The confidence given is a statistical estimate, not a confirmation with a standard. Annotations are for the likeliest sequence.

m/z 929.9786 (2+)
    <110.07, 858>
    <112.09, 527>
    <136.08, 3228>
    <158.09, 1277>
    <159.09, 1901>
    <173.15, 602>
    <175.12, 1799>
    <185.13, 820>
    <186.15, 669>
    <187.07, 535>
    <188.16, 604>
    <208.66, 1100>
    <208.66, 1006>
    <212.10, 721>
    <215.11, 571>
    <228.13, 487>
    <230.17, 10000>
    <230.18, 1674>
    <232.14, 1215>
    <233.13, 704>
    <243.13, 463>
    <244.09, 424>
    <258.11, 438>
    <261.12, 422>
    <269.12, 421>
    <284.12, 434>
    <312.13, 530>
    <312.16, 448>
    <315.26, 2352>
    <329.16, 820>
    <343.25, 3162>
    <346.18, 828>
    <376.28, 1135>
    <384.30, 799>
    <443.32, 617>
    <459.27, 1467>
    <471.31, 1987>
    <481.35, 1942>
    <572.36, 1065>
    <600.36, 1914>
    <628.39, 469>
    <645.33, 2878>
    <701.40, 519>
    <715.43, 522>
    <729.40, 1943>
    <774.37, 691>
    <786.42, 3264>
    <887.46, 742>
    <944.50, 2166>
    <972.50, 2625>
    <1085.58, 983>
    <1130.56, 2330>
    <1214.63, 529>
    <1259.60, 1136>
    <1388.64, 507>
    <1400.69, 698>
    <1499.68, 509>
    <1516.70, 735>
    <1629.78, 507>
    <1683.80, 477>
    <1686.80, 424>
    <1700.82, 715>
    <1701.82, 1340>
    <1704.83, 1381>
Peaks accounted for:
230.17: whole tag
786.42: b5
343.25: b1
645.33: y6
972.50: b6
315.26: a1
1130.56: y10
944.50: a6
471.31: b2
729.40: b4
600.36: b3
159.09: immonium W
175.12: y1
459.27: y4
158.09: y1-NH3
232.14: y2
1259.60: y11
572.36: a3
1085.58: b7
346.18: y3
329.16: y3-NH3
887.46: y8
1516.70: y13
1400.69: b10
774.37: y7
443.32: a2
215.11: y2-NH3
187.07: internal EG
1214.63: b8
112.09: immonium R-NH3
701.40: a4
1499.68: y13-NH3
1388.64: y12
228.13: internal LN
243.13: internal LE
258.11: internal QE
Call: [TMT6plex]-LQEEGWLEGELNGR
Chance of being right: 99%
Other possibilities: none
Elemental formula: C78[13C]4H128N21[15N]O27
Theoretical neutral mass: 1857.9424 Da
Mass error: +0.1 ppm
Bonds covered: 12 of 13
Source protein: CD2-associated protein (CD2AP, Q9Y5K6)
Measured neutral mass: 1857.943 Da
Residues whose order the peaks leave open: G9-E10

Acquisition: Sample organism: Homo sapiens. Sample conditions: run type: fraction series; material: cells; fraction: 2. Enzymatic digestion was performed using trypsin. The mass spectrometer used was Q Exactive HF, with HCD as the fragmentation method.